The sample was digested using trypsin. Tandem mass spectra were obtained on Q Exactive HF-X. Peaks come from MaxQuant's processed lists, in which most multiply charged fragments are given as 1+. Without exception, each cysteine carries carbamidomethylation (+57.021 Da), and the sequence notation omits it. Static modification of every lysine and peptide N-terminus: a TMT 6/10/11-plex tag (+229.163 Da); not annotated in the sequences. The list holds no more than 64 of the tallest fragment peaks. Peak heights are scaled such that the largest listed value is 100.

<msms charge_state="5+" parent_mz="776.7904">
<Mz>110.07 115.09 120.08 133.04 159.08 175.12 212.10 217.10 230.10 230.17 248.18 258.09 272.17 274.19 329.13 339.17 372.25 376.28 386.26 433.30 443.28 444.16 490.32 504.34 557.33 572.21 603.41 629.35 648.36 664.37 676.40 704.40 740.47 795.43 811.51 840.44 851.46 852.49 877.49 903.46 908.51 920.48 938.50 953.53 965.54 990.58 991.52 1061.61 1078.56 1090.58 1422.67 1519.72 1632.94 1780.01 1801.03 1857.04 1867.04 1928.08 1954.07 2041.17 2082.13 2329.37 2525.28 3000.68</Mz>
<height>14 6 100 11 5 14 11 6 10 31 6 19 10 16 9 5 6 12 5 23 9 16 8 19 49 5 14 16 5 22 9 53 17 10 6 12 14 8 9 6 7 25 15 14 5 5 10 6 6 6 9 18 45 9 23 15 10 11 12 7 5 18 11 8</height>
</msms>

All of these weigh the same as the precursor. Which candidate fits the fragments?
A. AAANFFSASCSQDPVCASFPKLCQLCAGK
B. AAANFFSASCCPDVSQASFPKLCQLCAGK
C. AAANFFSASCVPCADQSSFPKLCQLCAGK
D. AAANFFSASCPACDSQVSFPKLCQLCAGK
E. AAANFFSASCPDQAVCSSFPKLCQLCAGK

C fits best. Matching the b and y ions to the spectrum gives 13 for A, 13 for B, 16 for C, 13 for D and 14 for E.

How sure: 99%
Fragment annotation:
  376.28 y1
  433.30 y2
  504.34 y3
  664.37 y4
  1632.94 y10
  1780.01 y11
  1867.04 y12
  1954.07 y13
  2082.13 y14
  2525.28 y18
  372.25 b2
  443.28 b3
  557.33 b4
  704.40 b5
  851.46 b6
  938.50 b7
  1090.58 y15-NH3²⁺
  920.48 b7-H2O
  991.52 b8-H2O
  1078.56 b9-H2O
  676.40 a5
  159.08 internal SA
  230.10 internal PC-CO
  258.09 internal PC
  329.13 internal PCA
  444.16 internal PCAD
  572.21 internal PCADQ
  120.08 immonium F
  133.04 immonium C(cam)
  230.17 tag ion